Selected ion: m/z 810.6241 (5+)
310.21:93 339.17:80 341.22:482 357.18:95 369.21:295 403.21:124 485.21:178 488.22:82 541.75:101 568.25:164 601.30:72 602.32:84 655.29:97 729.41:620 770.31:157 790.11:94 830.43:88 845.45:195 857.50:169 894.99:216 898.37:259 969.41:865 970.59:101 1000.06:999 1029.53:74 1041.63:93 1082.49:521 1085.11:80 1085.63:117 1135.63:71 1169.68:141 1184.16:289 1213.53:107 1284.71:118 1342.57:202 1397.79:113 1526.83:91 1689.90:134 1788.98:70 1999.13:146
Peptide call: HLEGMSDQAIMELNLPTGIPIVYELDQALKPTKPMR
Conf.: 99%
Modified residues: none
Calculated mass: 4048.0836 Da
Share of listed intensity explained: 93%
Backbone bonds with an ion: 23 of 35
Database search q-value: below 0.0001
Protein match: Phosphoglycerate mutase (JEQ12_008136, A0A835ZX50)
Location: 196-231
Measured neutral mass: 4048.084 Da
Ion assignments: int PIV 310.21 | int ELN-H2O 339.17 | int LNL 341.22 | int ELN 357.18 | int LPTG 369.21 | y3 403.21 | b9^2+ 485.21 | int MELN 488.22 | b10^2+ 541.75 | b5 568.25 | int PIVYE 602.32 | b6 655.29 | y6 729.41 | b7 770.31 | y14^2+ 845.45 | y7 857.50 | y15^2+ 894.99 | b8 898.37 | b9 969.41 | y8 970.59 | y17^2+ 1000.06 | y9 1041.63 | b10 1082.49 | y19^2+ 1085.11 | y20^2+ 1135.63 | y10 1169.68 | y21^2+ 1184.16 | b11 1213.53 | y11 1284.71 | b12 1342.57 | y12 1397.79 | y13 1526.83 | y14 1689.90 | y15 1788.98

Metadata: The sample originates from Ovis aries. Conditions of this sample: strain: hair sheep. The digestion used trypsin. The experiment used Q Exactive Plus as its mass spectrometer.